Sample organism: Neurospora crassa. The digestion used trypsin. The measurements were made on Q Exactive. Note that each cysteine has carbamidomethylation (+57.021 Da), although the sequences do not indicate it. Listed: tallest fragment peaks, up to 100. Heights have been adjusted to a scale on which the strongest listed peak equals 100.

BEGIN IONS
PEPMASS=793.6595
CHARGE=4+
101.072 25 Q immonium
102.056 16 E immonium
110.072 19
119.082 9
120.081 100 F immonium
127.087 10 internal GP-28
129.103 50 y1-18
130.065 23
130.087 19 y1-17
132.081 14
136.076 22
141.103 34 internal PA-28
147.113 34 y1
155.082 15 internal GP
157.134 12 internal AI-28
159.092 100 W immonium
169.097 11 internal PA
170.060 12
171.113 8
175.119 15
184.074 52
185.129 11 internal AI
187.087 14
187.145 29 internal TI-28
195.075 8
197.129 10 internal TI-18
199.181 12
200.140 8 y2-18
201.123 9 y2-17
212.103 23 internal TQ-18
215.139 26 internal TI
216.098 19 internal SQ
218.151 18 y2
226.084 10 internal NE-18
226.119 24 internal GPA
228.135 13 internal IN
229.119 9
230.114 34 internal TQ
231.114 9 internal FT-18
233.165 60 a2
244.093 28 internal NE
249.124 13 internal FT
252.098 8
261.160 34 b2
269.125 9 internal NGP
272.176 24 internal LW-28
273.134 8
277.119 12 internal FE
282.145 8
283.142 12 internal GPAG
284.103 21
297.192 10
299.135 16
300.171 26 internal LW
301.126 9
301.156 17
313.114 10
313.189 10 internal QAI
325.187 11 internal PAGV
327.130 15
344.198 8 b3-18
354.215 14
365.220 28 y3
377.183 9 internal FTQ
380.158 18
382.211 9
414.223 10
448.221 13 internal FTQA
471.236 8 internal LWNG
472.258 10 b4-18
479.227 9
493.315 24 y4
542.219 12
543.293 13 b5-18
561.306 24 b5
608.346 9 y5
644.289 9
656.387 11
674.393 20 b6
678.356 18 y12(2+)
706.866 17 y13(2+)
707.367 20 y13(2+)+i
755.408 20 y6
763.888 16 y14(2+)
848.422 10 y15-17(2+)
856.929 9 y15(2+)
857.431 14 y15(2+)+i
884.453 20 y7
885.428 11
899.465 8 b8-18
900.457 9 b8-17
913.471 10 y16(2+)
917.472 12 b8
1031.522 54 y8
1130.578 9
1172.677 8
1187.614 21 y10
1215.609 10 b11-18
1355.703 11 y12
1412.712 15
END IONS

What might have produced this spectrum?
LFTQAINESQTILWNGPAGVFEFDKFAK [0.99]

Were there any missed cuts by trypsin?
1 left uncut: after K25.

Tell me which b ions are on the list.
b2, b5, b6 and b8.